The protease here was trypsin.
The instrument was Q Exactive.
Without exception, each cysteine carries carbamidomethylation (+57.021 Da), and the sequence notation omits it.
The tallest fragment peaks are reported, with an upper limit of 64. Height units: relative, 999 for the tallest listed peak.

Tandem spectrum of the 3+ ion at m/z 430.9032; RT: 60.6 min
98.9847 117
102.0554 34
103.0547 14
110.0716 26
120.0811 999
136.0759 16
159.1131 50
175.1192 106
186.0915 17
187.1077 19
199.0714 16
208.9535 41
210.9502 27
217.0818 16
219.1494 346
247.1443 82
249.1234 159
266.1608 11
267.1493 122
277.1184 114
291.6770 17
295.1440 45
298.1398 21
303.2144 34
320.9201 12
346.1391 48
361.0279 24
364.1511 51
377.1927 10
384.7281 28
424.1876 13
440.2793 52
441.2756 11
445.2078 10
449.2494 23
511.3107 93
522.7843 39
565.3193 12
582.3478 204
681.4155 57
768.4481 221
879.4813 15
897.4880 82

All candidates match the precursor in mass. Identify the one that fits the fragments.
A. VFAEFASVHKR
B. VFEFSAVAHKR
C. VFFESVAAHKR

C, namely VFFESVAAHKR. b and y ions matched: 5 for A, 9 for B and 12 for C.

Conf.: secure, 99%
Annotated peaks:
m/z 120.0811: imm F
m/z 219.1494: a2
m/z 768.4481: y7
m/z 582.3478: y5
m/z 249.1234: FE-CO internal
m/z 267.1493: FF-CO internal
m/z 277.1184: FE internal
m/z 175.1192: y1
m/z 511.3107: y4
m/z 897.4880: y8
m/z 247.1443: b2
m/z 681.4155: y6
m/z 364.1511: FES internal
m/z 159.1131: SV-CO internal
m/z 346.1391: FES-H2O internal
m/z 295.1440: FF internal
m/z 522.7843: y9++
m/z 303.2144: y2
m/z 102.0554: imm E
m/z 384.7281: y7++
m/z 110.0716: imm H
m/z 449.2494: y8++
m/z 187.1077: SV internal
m/z 291.6770: y5++
m/z 199.0714: ES-H2O internal
m/z 217.0818: ES internal
m/z 879.4813: y8-H2O
m/z 424.1876: FFE internal
m/z 565.3193: y5-NH3
m/z 266.1608: HK internal